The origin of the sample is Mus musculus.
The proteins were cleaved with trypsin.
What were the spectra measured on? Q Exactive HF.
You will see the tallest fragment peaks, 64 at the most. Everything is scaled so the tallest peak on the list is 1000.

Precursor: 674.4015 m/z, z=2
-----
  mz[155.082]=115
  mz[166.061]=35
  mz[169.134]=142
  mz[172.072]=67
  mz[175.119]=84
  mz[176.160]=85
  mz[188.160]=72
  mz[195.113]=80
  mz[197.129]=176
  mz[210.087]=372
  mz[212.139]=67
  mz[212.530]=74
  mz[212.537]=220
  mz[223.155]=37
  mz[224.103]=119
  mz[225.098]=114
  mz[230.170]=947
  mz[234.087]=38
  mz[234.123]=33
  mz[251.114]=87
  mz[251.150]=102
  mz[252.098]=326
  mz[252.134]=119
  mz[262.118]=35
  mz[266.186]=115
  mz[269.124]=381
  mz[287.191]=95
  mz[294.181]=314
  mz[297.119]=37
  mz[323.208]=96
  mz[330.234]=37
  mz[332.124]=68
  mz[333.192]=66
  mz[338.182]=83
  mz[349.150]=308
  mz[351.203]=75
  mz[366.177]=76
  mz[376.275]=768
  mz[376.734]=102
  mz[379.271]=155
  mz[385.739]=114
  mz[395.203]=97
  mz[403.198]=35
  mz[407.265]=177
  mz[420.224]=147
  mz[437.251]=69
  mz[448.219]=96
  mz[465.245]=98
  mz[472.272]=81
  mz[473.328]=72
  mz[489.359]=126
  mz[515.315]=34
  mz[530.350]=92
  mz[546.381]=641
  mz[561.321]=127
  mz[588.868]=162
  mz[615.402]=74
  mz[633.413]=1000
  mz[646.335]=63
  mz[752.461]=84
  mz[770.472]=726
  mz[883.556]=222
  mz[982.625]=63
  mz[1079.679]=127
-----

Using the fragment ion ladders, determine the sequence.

The precursor ion at m/z 674.4015 carries charge 2+, so its neutral mass is 1346.788 Da.

y ladder (C-terminus first), start = water + proton (19.018):
y1 376.275: +357.257 = K(+229.16)
y2 489.359: +113.084 = L/I
y3 546.381: +57.022 = G
y4 633.413: +87.032 = S
y5 770.472: +137.059 = H
y6 883.556: +113.084 = L/I
y7 982.625: +99.069 = V
y8 1079.679: +97.054 = P
Between the last y ion and the whole peptide (MH+): 268.12 = tentatively H + M, order unknown

The b series is read from the N-terminus and starts from a proton (1.007):
b2 172.072: +171.065 = tentatively G + N, order unknown
b3 269.124: +97.052 = P
b4 366.177: +97.053 = P
b5 465.245: +99.068 = V

Partial sequence: [171.065 Da]PPVLHSGLK(tmt). Each L may be isoleucine.

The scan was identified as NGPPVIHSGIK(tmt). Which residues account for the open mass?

NG accounts for the 171.065 gap (calc. 171.064).
Total: 1346.787 Da calculated, 1346.788 Da from the precursor.

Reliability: 0.99
Matched peaks:
ion	m/z
int GP	155.08
int PV-CO	169.13
b2	172.07
int PP	195.11
int PV	197.13
int IH-CO	223.16
int HS	225.10
intact tag	230.17
b3-H2O	251.11
int IH	251.15
b3-NH3	252.10
int GPP	252.13
b3	269.12
int PPV	294.18
a4	338.18
b4-NH3	349.15
int GPPV	351.20
b4	366.18
y1	376.28
y5-H2O++	376.73
y5++	385.74
int IHSG	395.20
int PPVI	407.27
a5	437.25
b5-NH3	448.22
b5	465.25
y2	489.36
y3	546.38
y9++	588.87
y4-H2O	615.40
y4	633.41
y5-H2O	752.46
y5	770.47
y6	883.56
y7	982.63
y8	1079.68